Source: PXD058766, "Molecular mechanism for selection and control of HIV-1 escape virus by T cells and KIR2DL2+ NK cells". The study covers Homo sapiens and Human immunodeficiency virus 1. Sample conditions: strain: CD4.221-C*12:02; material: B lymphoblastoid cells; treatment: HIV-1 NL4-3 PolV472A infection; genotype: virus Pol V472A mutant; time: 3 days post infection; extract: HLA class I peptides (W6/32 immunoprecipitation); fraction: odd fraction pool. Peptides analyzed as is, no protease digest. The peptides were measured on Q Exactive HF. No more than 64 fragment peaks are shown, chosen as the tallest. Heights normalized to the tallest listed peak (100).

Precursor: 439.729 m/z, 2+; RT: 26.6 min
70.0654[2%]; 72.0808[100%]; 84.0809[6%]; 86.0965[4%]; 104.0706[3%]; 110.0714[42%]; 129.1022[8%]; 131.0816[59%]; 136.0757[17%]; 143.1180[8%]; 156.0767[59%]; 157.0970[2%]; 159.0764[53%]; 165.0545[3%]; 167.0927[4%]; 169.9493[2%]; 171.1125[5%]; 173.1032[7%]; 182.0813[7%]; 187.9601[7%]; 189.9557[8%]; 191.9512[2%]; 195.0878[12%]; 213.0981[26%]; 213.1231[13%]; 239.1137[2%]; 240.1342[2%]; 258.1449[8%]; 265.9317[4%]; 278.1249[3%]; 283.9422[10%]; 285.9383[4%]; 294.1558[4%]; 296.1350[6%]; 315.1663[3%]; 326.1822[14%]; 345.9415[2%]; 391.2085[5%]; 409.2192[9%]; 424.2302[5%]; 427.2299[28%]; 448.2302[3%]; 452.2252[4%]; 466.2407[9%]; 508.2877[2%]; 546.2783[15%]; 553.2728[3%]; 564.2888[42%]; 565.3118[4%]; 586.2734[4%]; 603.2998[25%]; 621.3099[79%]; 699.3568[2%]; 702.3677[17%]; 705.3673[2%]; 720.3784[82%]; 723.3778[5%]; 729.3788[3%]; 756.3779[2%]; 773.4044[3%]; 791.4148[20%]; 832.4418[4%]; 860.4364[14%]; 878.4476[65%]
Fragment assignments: y1 +H = 156.0767, y2 +G = 213.0981, y3 +L = 326.1822, y4 +T = 427.2299, y5 +H = 564.2888, y6 +G = 621.3099, y7 +V = 720.3784, y8 +A = 791.4148, b2 +SA = 159.0764, b3 +V = 258.1449, b4 +G = 315.1663, b5 +H = 452.2252, b6 +T = 553.2728, b8 +LG = 723.3778, y2-H2O = 195.0878, y4-H2O = 409.2192, y5-H2O = 546.2783, y6-H2O = 603.2998, y7-H2O = 702.3677, y8-H2O = 773.4044, b3-H2O = 240.1342, b8-H2O = 705.3673, a2 = 131.0816, a5 = 424.2302, parent = 878.4476, int. VG-CO = 129.1022, int. AV-CO = 143.1180, int. VG = 157.0970, int. AV = 171.1125, int. HT = 239.1137, int. GHT-H2O = 278.1249, int. VGH = 294.1558, int. GHT = 296.1350, Imm-V = 72.0808, Imm-L/I = 86.0965, Imm-H = 110.0714
Ranking:
#1 SAVGHTLGH	firm
Modifications: none; Monoisotopic mass: 877.4406 Da; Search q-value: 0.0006; Protein's organism: Homo sapiens; Neutral mass: 877.443 Da